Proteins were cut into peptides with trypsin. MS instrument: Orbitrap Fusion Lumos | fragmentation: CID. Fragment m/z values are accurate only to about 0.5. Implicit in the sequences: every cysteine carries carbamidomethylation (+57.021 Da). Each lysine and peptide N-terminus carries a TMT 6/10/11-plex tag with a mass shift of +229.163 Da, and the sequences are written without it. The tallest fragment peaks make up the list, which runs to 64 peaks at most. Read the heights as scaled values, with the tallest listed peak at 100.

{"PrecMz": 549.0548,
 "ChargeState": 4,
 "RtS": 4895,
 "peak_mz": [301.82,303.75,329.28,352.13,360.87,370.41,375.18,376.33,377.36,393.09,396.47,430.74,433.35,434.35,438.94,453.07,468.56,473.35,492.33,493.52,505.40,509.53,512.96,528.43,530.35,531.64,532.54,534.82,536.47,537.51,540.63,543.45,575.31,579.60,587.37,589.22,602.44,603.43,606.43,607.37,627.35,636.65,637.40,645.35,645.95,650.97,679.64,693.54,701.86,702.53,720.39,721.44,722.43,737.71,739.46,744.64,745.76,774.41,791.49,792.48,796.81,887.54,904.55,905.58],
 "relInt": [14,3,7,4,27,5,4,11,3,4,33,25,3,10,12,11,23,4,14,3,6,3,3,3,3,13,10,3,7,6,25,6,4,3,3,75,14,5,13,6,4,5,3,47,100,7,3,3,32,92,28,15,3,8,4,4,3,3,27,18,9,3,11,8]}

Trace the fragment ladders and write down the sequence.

Neutral precursor mass: 2192.190 Da, from m/z 549.0548 at charge 4+.

y ions read from the C-terminal end; the starting point is water plus a proton (19.018):
y1 376.33: +357.31 = K(+229.16)
y2 505.40: +129.07 = E
y3 602.44: +97.04 = P
y4 739.46: +137.02 = H
From the last y ion up to MH+: 1453.74 = residues left unassigned

b series | from N-terminus | start H+ (1.007):
b1 329.28: +328.27 = V with the terminal +229.16
b2 492.33: +163.05 = Y
b3 606.43: +114.10 = N
b4 720.39: +113.96 = N
b5 791.49: +71.10 = A
b6 904.55: +113.06 = L/I

b 904.55 plus y 739.46 differs from the neutral mass plus two protons by 550.19 = residues left unassigned

What the steps support is VYNNAL{550.19}HPEK; they leave the rest open. Mass does not tell L from I, so L stands for either.

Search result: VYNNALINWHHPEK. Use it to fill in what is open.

550.19 = INWH (calculated 550.265)
Peptide mass: 2192.190 Da (calculated).

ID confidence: very strong, 99%
Matched peaks: y(3)²⁺ = 301.82 | b(1) = 329.28 | b(4)²⁺ = 360.87 | y(1) = 376.33 | y(1) isotope = 377.36 | b(5)²⁺ = 396.47 | y(8)³⁺ = 430.74 | y(5)²⁺ = 438.94 | y(9)³⁺ = 468.56 | b(2) = 492.33 | b(2) isotope = 493.52 | y(2) = 505.40 | b(11)³⁺ or y(6)²⁺ = 531.64 | y(7)²⁺ = 589.22 | y(3) = 602.44 | y(3) isotope = 603.43 | b(3) = 606.43 | b(3) isotope = 607.37 | y(8)²⁺ = 645.35 | y(9)²⁺ = 701.86 | b(4) = 720.39 | y(10)²⁺ = 737.71 | y(4) = 739.46 | b(5)-NH3 = 774.41 | b(5) = 791.49 | b(11)²⁺ = 796.81 | b(6)-NH3 = 887.54 | b(6) = 904.55 | b(6) isotope = 905.58